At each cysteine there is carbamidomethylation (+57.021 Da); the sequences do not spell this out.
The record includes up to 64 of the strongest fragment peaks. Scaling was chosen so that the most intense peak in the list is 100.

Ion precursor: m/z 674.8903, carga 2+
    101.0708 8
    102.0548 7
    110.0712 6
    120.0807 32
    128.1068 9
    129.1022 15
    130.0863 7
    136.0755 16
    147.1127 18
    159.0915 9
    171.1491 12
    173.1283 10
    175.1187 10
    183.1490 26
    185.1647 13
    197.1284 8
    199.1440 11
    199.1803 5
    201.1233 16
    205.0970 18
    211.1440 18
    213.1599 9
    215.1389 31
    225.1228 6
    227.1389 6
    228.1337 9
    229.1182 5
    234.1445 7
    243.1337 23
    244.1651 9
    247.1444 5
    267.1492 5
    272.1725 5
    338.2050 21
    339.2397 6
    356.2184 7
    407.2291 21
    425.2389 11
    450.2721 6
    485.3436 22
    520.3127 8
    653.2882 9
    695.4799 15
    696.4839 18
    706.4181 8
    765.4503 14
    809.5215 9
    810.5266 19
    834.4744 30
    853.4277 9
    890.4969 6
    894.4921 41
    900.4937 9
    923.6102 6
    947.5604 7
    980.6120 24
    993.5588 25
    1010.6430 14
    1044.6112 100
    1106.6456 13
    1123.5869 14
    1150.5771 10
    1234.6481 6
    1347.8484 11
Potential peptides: {"EILVETTLGFVK": "99%"}
Molecular formula: C63H105N13O19; Monoisotopic mass: 1347.7650 Da; Bond coverage: 6 of 11; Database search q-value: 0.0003; Neutral mass: 1347.766 Da; Order taken from the database: E1-I2, T6-L8, G9-V11
Matched peaks: y1 +K 147.1127; y4 +GFV 450.2721; y7 +TTL 765.4503; y8 +E 894.4921; y9 +V 993.5588; y10 +L 1106.6456; b2 +EI 243.1337; b3 +L 356.2184; y1-H2O 129.1022; y1-NH3 130.0863; b2-H2O 225.1228; b3-H2O 338.2050; a1 102.0548; a2 215.1389; imm(F) 120.0807

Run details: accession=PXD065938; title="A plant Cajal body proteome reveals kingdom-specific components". Origin (species): Nicotiana benthamiana. Experimental condition: material: leaf nuclear fractions and isolated Cajal bodies; extract: fluorescence-activated sorted nuclei and particles, crosslink reversed; method: label-free, Orbitrap Exploris 480, top20 HCD; pooled peak list. The proteins had been digested by trypsin. The peak lists were processed by MaxQuant, which moves fragments of known charge to their 1+ m/z.